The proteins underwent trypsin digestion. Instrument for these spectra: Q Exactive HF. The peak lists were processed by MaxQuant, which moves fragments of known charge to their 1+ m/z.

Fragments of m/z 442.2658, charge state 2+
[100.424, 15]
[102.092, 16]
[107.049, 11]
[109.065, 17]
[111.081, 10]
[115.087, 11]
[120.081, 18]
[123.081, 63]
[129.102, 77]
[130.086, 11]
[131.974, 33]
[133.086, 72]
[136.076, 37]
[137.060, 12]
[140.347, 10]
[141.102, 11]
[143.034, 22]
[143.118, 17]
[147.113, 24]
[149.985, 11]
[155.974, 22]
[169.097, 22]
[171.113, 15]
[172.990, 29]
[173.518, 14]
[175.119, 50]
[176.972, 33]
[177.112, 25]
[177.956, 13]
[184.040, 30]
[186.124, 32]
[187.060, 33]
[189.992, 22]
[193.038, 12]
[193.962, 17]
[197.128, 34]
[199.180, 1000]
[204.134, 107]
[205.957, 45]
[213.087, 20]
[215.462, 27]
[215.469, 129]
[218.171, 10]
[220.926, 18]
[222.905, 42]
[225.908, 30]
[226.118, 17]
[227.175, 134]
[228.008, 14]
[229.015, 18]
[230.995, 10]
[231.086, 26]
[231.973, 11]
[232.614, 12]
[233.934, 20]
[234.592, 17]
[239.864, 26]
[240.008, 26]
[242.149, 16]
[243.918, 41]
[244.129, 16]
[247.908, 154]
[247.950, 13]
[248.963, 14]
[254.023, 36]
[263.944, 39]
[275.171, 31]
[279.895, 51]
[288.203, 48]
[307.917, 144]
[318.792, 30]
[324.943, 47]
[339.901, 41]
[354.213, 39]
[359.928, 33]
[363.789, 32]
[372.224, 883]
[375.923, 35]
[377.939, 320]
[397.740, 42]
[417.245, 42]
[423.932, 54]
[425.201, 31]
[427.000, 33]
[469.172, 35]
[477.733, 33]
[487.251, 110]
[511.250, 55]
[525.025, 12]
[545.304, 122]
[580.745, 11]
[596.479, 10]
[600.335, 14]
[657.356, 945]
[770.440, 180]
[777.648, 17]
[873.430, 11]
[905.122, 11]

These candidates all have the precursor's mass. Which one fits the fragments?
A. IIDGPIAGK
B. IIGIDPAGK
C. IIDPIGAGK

B = IIGIDPAGK. A count of matched b and y ions gives 6 for A, 10 for B and 6 for C.

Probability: 99%
Ion assignments: {"a2": 199.180, "y7": 657.356, "y4": 372.224, "y8": 770.440, "b2": 227.175, "y5": 487.251, "y2": 204.134, "y1-H2O": 129.102, "y4-H2O": 354.213, "y2-H2O": 186.124, "y3": 275.171, "y1": 147.113, "PA internal": 169.097, "DP internal": 213.087, "IG-CO internal": 143.118, "PAG internal": 226.118, "y5++": 244.129, "IG internal": 171.113, "y6": 600.335, "PA-CO internal": 141.102, "y1-NH3": 130.086}